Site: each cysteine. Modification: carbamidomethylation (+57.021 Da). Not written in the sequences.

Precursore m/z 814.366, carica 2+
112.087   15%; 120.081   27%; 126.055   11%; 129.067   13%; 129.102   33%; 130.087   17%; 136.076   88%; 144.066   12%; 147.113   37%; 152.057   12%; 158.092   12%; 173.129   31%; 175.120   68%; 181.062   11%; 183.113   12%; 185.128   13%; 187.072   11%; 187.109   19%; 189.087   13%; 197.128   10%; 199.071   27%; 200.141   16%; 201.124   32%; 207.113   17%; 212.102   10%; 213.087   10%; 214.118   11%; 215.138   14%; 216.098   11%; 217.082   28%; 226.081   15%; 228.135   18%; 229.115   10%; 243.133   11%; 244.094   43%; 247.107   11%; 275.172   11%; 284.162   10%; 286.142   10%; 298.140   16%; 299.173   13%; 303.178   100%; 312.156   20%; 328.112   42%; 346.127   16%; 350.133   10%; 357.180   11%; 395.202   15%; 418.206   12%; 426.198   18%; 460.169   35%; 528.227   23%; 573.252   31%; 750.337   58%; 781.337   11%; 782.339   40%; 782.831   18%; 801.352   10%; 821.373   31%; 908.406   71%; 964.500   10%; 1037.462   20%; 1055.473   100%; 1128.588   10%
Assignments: y1 +R (175.120), y3 +GA (303.178), y4 +N[Deamidated] (418.206), y8 (750.337), y9 +A (821.373), y10 +S (908.406), y11 +F (1055.473), b2 +DT (217.082), b3 +E (346.127), b4 +N (460.169), b5 +I (573.252), y1-NH3 (158.092), y11-H2O (1037.462), b2-H2O (199.071), b3-H2O (328.112), a2 (189.087), int. AG (129.067), int. NI-CO (200.141), int. SAG (216.098), int. EN-H2O (226.081), int. NI (228.135), int. EN (244.094), int. ENI (357.180), imm(R-NH3) (112.087), imm(F) (120.081)
Best candidate: DTENIFSAGTSSN[Deamidated]GAR
Certainty: 99%
Calculated monoisotopic mass: 1626.7122 Da; Intensity explained: 55%; Backbone bonds with an ion: 10 of 15; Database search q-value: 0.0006; Protein match: Putative N(4)-(beta-N-acetylglucosaminyl)-L-asparaginase (R04B3.2, Q21697); Observed mass: 1626.717 Da

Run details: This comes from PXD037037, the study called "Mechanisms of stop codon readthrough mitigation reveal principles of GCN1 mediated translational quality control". Species in the dataset: Caenorhabditis elegans and Homo sapiens. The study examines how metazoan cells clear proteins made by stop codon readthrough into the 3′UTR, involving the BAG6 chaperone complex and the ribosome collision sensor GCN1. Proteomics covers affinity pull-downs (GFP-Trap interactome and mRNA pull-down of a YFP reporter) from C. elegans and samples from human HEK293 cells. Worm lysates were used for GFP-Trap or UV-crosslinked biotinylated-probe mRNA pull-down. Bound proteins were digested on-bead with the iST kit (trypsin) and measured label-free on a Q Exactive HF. The proteins were cleaved with trypsin. MS instrument: Q Exactive HF | fragmentation: HCD.